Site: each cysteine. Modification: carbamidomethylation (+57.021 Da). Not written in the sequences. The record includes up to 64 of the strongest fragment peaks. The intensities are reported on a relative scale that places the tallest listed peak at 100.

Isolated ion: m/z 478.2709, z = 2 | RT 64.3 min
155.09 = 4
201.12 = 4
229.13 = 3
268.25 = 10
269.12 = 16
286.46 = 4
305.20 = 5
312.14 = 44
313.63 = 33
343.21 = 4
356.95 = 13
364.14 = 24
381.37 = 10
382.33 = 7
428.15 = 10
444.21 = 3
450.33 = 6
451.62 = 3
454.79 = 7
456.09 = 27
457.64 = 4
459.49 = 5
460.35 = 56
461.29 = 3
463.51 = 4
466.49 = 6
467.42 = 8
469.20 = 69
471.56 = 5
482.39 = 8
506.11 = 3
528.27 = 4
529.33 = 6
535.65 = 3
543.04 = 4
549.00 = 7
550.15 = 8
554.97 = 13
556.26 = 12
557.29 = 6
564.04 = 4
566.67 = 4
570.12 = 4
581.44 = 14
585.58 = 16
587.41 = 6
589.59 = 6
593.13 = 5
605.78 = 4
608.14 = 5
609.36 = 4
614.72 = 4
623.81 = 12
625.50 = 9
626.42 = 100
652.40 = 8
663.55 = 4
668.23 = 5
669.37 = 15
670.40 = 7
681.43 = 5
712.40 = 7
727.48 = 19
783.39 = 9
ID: EVTPFLNK(+8.01), probability 0.99
Chemical formula: C38[13C]6H70N8[15N]2O13; Error: +0.7 ppm; Explained intensity: 50%; Order not shown by the fragments: E1-V2, F5-L6
Peak assignments: 626.42 -> y5; 469.20 -> p-H2O^2; 312.14 -> b3-H2O; 313.63 -> y5^2; 364.14 -> y3-H2O or y6^2; 727.48 -> y6; 269.12 -> y2; 669.37 -> b6-H2O; 556.26 -> b5-H2O; 783.39 -> b7-H2O; 670.40 -> b6-H2O+i; 529.33 -> y4; 557.29 -> b5-H2O+i; 201.12 -> a2; 155.09 -> y1; 229.13 -> b2

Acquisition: Source species: Staphylococcus aureus subsp. aureus str. Newman. The peptides result from digestion with trypsin. Tandem mass spectra were obtained by CID. Fragment m/z values are accurate only to about 0.5.